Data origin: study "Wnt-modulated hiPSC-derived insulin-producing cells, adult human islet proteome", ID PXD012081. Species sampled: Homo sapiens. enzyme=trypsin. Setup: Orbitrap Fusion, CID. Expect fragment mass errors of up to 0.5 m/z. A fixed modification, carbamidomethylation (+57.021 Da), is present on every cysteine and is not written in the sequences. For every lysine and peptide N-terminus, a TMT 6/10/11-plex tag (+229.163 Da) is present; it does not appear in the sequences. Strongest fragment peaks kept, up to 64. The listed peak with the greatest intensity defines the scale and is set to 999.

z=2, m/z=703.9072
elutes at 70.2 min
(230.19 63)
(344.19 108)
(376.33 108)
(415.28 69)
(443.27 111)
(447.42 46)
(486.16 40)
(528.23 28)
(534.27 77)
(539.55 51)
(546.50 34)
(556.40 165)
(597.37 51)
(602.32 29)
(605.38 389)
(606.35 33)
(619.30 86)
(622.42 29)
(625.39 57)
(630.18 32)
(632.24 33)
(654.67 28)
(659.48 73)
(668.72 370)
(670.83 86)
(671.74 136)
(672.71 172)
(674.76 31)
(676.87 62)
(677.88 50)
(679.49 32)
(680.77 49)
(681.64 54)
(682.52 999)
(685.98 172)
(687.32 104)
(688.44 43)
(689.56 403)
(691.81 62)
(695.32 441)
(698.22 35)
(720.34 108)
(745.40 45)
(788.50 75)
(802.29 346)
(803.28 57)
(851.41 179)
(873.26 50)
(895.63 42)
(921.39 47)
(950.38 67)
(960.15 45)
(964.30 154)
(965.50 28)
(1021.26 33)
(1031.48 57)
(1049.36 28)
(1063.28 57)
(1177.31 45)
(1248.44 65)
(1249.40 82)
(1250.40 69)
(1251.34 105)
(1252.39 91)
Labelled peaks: b1 (344.19) | y1 (376.33) | a2 (415.28) | b2 (443.27) | y2 (447.42) | a3 (528.23) | y3 (534.27) | b3 (556.40) | y4 (605.38) | y4+i (606.35) | b4 (687.32) | b4+i (688.44) | precursor-H2O²⁺ (695.32) | y5 (720.34) | b5 (802.29) | b5+i (803.28) | y6 (851.41) | y7 (964.30) | y7+i (965.50) | b8 (1031.48)
Candidate: NVLMDASAK
Est. probability: 0.99
Next best: none
Formula: C55[13C]8H109N13[15N]2O18S | Calculated monoisotopic mass: 1405.8005 Da | Mass error: -0.5 ppm | Matched intensity: 38% | Backbone bonds with an ion: 8 of 8 | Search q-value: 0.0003 | Protein: E3 ubiquitin-protein ligase HERC2 (HERC2, O95714) | Residues: 1745-1753 | Order not shown by the fragments: none